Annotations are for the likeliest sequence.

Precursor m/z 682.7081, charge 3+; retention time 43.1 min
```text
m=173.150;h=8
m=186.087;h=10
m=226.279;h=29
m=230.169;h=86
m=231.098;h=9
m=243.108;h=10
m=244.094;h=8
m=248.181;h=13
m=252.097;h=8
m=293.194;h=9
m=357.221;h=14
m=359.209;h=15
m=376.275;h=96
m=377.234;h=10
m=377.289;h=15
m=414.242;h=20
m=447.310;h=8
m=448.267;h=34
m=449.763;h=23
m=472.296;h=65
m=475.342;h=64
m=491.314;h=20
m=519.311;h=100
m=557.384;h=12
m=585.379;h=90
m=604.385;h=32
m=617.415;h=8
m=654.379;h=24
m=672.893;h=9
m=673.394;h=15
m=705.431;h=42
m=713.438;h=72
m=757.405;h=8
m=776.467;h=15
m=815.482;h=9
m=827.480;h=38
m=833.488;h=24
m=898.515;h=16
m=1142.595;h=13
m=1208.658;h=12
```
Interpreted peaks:
186.087: internal NA
230.169: whole tag
231.098: internal TE
243.108: internal QN
244.094: internal DAG
359.209: b1
376.275: y1
472.296: b2
475.342: y2
557.384: a3
585.379: b3
604.385: y3
705.431: y4
713.438: b4
776.467: y5
815.482: y6-H2O
827.480: b5
833.488: y6
898.515: b6
1142.595: b8
Proposed peptide: [TMT6plex]-ELIQNAEDAGATEVK[TMT6plex], 99%
Modified residues: a TMT 6/10/11-plex tag on the N-terminus and a TMT 6/10/11-plex tag on K15
Backbone bonds with an ion: 13 of 14
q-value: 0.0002
Species: Homo sapiens
Measured neutral mass: 2045.102 Da

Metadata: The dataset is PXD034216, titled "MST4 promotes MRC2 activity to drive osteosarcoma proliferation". Source organism: Homo sapiens. The sample: strain: SaOS-2; material: osteosarcoma cells; tmt mix: MST4 overexpression and empty vector control, three replicates each. For digestion, trypsin was used. Instrument: Orbitrap Fusion; fragmentation: HCD.